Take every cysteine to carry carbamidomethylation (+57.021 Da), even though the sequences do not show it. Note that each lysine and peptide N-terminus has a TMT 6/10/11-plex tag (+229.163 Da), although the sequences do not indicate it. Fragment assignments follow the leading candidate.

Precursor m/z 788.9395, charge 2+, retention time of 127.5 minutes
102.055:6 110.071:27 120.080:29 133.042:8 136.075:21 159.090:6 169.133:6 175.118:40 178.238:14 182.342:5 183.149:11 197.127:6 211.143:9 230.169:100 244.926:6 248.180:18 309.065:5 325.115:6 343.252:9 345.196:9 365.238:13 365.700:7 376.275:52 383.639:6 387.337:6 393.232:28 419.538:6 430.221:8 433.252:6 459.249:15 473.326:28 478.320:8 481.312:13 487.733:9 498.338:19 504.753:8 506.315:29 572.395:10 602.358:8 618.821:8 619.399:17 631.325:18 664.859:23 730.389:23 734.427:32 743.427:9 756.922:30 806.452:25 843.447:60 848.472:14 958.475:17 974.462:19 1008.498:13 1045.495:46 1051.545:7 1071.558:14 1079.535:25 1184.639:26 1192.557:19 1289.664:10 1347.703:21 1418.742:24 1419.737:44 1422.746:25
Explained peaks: 133.042 is immonium C(cam), 136.075 is immonium Y, 175.118 is y1, 230.169 is cleaved tag, 365.238 is a1, 393.232 is b1, 478.320 is a2, 481.312 is y4-NH3, 498.338 is y4, 506.315 is b2, 619.399 is b3, 734.427 is b4, 843.447 is y7, 848.472 is b5, 958.475 is y8, 1008.498 is b6, 1051.545 is a7, 1071.558 is y9, 1079.535 is b7, 1184.639 is y10, 1289.664 is b9
Peptide call: YLLDNCAPLLR, 0.99
Calculated mass: 1575.8646 Da
Precursor error: -0.1 ppm
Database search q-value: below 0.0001
Observed mass: 1575.864 Da
Order not fixed by the main ion series: P8-L9

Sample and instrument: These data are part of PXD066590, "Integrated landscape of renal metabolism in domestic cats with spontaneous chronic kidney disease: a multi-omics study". The material is from Felis catus. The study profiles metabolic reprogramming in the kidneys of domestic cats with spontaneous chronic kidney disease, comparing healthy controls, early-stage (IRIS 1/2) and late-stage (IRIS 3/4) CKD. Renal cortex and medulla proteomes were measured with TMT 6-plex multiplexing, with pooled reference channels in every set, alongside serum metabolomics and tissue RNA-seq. Conditions of this sample: material: kidney cortex. The sample was digested using trypsin. For these measurements the instrument was Orbitrap Fusion Lumos.